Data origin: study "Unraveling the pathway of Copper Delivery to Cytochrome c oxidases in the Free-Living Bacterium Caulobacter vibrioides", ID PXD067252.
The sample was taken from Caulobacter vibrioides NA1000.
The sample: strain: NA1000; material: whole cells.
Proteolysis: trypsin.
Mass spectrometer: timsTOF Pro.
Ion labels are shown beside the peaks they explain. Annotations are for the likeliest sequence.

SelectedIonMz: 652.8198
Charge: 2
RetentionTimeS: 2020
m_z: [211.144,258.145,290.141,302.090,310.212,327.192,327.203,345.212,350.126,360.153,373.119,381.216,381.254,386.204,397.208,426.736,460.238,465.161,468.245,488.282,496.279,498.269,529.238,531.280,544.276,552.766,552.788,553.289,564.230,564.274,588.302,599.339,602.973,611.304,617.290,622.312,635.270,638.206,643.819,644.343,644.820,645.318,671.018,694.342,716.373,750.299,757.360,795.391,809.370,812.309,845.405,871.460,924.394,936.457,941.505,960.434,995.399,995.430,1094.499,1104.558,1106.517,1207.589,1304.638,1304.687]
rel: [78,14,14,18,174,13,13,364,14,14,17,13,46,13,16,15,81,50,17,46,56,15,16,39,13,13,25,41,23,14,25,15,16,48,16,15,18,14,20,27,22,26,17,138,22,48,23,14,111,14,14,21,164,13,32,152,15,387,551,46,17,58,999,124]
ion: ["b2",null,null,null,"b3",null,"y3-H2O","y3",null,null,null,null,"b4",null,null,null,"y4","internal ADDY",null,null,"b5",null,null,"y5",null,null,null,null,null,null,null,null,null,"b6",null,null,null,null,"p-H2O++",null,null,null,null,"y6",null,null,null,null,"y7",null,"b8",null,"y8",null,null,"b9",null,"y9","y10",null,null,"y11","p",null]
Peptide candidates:
1) PIVADDYADPTK (confidence 0.99)
PTMs: none; Calculated monoisotopic mass: 1303.6296 Da; Explained intensity: 78%; Bond coverage: 9 of 11; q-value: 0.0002; Source protein: Valine--tRNA ligase (valS, Q9A8N3); Residues: 275-286; Taxon: Caulobacter vibrioides; Observed mass: 1303.625 Da; Termini: one end was not made by the enzyme